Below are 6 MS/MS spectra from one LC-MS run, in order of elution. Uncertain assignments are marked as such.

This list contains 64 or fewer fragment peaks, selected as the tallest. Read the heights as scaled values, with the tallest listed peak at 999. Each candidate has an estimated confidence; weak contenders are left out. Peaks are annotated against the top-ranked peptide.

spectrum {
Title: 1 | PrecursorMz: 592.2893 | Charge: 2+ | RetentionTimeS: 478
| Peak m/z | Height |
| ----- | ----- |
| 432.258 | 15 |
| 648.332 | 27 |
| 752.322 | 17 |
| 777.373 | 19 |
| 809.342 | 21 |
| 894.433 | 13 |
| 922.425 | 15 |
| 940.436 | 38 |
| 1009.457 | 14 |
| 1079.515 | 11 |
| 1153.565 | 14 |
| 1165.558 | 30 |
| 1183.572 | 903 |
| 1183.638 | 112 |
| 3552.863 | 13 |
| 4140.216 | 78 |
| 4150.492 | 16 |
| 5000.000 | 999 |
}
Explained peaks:
432.258 y4
648.332 y6 +SE
777.373 y7 +E
940.436 y8 +Y
752.322 b6
809.342 b7 +G
922.425 b8 +L
1009.457 b9 +S
1079.515 y9-NH3
894.433 a8
1183.572 prec
Likeliest peptide: SRYESEGLSR (confidence 0.90)

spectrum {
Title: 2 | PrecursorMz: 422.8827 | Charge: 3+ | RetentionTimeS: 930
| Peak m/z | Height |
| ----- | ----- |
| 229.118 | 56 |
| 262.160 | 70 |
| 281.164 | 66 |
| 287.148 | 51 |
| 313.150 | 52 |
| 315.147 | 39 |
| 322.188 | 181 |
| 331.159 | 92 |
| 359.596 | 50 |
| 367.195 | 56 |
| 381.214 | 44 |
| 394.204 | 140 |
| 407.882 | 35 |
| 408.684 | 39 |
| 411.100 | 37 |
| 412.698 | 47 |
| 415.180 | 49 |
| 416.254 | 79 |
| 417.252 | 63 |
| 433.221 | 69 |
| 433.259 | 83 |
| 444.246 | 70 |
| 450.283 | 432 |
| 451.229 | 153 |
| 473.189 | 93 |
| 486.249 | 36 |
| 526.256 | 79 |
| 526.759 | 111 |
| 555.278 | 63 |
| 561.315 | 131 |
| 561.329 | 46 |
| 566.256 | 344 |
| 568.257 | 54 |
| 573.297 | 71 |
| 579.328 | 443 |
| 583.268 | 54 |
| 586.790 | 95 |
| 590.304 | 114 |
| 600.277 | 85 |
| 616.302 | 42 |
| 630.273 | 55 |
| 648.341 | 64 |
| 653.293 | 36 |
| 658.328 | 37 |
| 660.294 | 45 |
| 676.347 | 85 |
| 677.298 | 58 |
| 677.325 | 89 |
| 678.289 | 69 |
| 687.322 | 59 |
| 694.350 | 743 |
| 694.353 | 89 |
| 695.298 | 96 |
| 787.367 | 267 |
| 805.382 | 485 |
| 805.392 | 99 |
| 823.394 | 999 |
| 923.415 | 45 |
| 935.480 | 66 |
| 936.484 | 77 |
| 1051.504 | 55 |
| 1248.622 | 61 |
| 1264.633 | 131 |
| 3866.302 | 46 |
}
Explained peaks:
450.283 y3 +FRK
579.328 y4 +E
694.353 y5 +D
823.394 y6 +E
936.484 y7 +I
1051.504 y8 +D
526.256 y8²⁺
590.304 y9²⁺ +K
331.159 b3 +SKD
444.246 b4 +I
573.297 b5 +E
287.148 b5²⁺
433.259 y3-NH3
561.315 y4-H2O
281.164 y4-H2O²⁺
676.347 y5-H2O
677.325 y5-NH3
805.382 y6-H2O
313.150 b3-H2O
555.278 b5-H2O
416.254 a4
229.118 int(DI)
433.221 int(EFR)
473.189 int(DIED)
Likeliest peptide: SKDIEDEFRK (confidence 0.99)

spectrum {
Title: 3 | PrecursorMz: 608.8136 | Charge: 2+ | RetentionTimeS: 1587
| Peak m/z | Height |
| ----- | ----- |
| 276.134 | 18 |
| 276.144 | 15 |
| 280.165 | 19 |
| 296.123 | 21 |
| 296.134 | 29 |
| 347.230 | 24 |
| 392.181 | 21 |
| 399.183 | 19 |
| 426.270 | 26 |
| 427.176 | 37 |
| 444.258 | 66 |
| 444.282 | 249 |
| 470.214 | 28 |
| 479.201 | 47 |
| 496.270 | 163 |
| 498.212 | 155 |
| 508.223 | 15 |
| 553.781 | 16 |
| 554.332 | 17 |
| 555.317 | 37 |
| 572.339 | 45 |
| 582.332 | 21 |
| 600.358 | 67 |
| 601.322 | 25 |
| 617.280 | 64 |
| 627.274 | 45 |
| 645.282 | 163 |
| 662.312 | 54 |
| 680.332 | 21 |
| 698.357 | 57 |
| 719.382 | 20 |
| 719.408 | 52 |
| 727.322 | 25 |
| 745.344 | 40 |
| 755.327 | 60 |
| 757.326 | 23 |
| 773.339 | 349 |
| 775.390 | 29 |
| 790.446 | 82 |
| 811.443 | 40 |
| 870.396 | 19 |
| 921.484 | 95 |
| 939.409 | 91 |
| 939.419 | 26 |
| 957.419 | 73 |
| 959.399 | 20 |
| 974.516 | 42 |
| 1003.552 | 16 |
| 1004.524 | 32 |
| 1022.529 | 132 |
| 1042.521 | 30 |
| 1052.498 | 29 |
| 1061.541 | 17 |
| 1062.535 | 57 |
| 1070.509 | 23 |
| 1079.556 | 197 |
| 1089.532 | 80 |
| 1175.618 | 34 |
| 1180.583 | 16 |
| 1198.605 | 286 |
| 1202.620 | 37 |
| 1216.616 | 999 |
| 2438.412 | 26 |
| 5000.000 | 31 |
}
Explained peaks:
347.230 y3 +SIK
444.282 y4 +P
572.339 y5 +Q
719.408 y6 +F
790.446 y7 +A
921.484 y8 +M
1022.529 y9 +T
1079.556 y10 +G
296.134 b3 +HGT
427.176 b4 +M
498.212 b5 +A
645.282 b6 +F
773.339 b7 +Q
870.396 b8 +P
957.419 b9 +S
1070.509 b10 +I
426.270 y4-H2O
554.332 y5-H2O
555.317 y5-NH3
1004.524 y9-H2O
1061.541 y10-H2O
1062.535 y10-NH3
627.274 b6-H2O
755.327 b7-H2O
939.409 b9-H2O
470.214 b9-H2O²⁺
1052.498 b10-H2O
399.183 a4
745.344 a7
1216.616 prec
276.134 int(FQ)
Likeliest peptide: HGTMAFQPSIK (confidence 0.99)

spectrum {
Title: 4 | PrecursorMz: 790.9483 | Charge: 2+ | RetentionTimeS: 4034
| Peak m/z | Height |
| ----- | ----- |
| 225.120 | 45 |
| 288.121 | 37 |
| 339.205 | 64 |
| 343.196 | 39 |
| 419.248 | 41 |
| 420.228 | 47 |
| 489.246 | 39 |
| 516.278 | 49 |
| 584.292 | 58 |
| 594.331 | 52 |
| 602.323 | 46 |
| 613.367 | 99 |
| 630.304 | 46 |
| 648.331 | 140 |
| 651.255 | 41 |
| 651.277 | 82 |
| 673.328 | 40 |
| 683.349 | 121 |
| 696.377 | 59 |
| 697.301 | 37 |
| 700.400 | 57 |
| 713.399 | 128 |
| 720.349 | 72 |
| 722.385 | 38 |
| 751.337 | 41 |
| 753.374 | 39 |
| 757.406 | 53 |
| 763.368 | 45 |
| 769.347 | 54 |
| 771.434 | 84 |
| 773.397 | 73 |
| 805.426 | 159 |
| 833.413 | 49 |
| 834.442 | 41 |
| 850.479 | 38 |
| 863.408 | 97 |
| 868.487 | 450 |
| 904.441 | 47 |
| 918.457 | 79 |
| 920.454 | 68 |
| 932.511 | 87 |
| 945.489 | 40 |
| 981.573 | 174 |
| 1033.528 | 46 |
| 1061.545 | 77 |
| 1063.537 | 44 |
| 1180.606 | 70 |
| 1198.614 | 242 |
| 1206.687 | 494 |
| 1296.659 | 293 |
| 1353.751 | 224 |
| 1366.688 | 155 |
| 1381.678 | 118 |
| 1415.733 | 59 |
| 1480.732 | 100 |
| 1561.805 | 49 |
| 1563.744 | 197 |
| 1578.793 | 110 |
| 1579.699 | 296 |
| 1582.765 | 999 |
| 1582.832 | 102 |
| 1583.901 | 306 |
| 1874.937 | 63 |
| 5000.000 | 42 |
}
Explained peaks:
613.367 y5
700.400 y6 +S
771.434 y7 +A
868.487 y8 +P
981.573 y9 +L
1206.687 y11 +PQ
1353.751 y12 +F
713.399 b6
850.479 y8-H2O
696.377 b6-NH3
339.205 int(PQL)
Likeliest peptide: INFPQLPASPQQLK (confidence 0.65); alternatively INFPQIPASPQQLK (confidence 0.35)
Mass alone cannot separate the I and L versions.
Probable co-eluting peptide: TDAPHEVIWDIMR [z=2] - b3 288.121, b6 651.277, y5 720.349, y8 1061.545, y11 1366.688

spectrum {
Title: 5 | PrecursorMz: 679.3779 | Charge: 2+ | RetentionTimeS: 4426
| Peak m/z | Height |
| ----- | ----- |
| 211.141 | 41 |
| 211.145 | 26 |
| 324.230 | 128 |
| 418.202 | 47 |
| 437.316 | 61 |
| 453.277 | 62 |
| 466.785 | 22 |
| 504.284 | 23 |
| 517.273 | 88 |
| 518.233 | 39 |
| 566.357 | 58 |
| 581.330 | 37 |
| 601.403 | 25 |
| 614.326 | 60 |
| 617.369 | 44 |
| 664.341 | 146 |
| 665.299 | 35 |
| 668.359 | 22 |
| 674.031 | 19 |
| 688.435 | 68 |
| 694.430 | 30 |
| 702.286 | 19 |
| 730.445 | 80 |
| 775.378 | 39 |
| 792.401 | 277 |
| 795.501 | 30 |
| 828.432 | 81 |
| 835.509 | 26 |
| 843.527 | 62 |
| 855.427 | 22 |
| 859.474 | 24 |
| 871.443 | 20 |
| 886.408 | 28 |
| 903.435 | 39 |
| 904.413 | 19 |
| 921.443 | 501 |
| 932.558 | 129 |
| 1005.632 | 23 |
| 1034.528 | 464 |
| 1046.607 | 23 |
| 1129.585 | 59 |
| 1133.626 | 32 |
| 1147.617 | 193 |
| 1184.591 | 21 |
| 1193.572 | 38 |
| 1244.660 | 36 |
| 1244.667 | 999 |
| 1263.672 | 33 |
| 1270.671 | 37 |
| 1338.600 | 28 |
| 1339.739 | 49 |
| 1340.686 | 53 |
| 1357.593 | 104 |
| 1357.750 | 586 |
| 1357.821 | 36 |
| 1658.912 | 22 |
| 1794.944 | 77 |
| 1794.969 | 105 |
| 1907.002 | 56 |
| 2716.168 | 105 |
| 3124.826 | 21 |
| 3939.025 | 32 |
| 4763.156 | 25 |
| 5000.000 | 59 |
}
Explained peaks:
418.202 y3 +QDR
517.273 y4 +V
664.341 y5 +F
792.401 y6 +Q
921.443 y7 +E
1034.528 y8 +I
1147.617 y9 +L
1244.667 y10 +P
211.145 b2 +IP
324.230 b3 +L
437.316 b4 +I
566.357 b5 +E
775.378 y6-NH3
903.435 y7-H2O
904.413 y7-NH3
614.326 y10-NH3²⁺
1357.750 prec
581.330 int(PLIEQ)
Likeliest peptide: IPLIEQFVQDR (confidence 0.99)

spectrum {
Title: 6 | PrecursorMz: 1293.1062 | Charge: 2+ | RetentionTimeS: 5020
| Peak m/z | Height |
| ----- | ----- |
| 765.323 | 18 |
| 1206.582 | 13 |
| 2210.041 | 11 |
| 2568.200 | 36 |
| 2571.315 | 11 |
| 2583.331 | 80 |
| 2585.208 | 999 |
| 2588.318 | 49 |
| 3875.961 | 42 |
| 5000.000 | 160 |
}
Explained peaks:
765.323 y7
1206.582 b11
2585.208 prec
Likeliest peptide: AVSKDEFANMLISWDIDESSAEK (confidence 0.60); alternatively another sequence or form (confidence 0.40)

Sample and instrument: The material is from Adineta vaga. Sample conditions: material: whole animal soluble protein extract. The protease used was trypsin. Recorded on timsTOF Pro.